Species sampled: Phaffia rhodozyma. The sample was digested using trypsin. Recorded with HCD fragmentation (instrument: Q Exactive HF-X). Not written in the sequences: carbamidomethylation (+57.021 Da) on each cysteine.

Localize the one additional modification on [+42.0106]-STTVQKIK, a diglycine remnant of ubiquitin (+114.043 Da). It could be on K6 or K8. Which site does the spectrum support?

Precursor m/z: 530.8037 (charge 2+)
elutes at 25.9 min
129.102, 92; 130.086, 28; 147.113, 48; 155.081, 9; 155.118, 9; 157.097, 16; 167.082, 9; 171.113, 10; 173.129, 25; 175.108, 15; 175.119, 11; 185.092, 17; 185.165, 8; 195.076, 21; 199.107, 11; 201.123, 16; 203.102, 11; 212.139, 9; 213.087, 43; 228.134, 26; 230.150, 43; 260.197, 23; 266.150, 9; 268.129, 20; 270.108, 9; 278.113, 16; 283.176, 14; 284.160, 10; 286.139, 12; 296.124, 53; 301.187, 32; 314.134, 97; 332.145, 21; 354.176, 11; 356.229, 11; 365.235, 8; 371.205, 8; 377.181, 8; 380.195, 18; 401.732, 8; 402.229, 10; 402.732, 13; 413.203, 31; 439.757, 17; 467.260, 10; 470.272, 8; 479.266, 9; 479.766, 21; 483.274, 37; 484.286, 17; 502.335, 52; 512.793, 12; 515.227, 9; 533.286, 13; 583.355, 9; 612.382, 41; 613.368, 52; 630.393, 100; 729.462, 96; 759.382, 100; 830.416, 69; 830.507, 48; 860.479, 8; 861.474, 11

Agreement with y1 at 147.113 and y2 at 260.197 is found for K6 but not for K8. The peptide is [+42.0106]-STTVQK[+114.0429]IK; the site is K6.

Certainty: almost certain
Matched peaks:
147.113,y1
260.197,y2
502.335,y3
630.393,y4
729.462,y5
365.235,y5++
830.507,y6
332.145,b3
129.102,y1-H2O
130.086,y1-NH3
612.382,y4-H2O
613.368,y4-NH3
213.087,b2-H2O
314.134,b3-H2O
413.203,b4-H2O
203.102,a2
470.272,int(VQK[+114.0429])
484.286,int(QK[+114.0429]I)
583.355,int(VQK[+114.0429]I)